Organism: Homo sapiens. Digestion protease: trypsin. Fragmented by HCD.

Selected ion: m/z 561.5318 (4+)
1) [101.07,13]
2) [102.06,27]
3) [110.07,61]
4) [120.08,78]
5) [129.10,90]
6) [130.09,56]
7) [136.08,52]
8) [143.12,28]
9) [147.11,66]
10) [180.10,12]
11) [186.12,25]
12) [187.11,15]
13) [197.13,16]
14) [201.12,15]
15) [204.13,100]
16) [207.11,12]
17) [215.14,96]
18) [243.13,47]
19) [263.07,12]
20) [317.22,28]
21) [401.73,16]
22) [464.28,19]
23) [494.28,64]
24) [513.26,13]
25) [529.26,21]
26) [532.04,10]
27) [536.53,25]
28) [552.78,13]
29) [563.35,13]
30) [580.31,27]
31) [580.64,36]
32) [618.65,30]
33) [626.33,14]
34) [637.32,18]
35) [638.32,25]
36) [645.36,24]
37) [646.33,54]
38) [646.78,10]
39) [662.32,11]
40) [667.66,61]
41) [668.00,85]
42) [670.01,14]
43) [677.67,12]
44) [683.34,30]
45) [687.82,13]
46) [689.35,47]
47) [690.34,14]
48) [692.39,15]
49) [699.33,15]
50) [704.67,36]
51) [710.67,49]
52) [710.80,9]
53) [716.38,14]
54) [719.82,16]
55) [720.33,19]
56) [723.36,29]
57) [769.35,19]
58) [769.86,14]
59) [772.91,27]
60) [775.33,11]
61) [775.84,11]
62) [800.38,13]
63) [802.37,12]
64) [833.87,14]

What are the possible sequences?
LEM(ox)DGHLNRGFHQEVFLGK
Estimated confidence: 99%

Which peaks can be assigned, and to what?
147.11: y1, 204.13: y2, 317.22: y3, 464.28: y4, 563.35: y5, 692.39: y6, 716.38: y12++, 772.91: y13++, 580.31: y15+++, 618.65: y16+++, 667.66: y17+++, 710.67: y18+++, 243.13: b2, 129.10: y1-H2O, 130.09: y1-NH3, 186.12: y2-H2O, 187.11: y2-NH3, 401.73: y7-H2O++, 215.14: a2, 263.07: M(ox)D internal, 101.07: Q immonium, 102.06: E immonium, 110.07: H immonium, 120.08: F immonium, 580.64: y15+++ M+1, 668.00: y17+++ M+1

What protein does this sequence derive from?
45 kDa calcium-binding protein (SDF4, Q9BRK5), residues 67 to 85.

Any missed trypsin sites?
After R9; 1 in total.

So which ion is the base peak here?
The ion observed at m/z 204.13 is y2. It represents the last 2 residues (GK), charge 1+.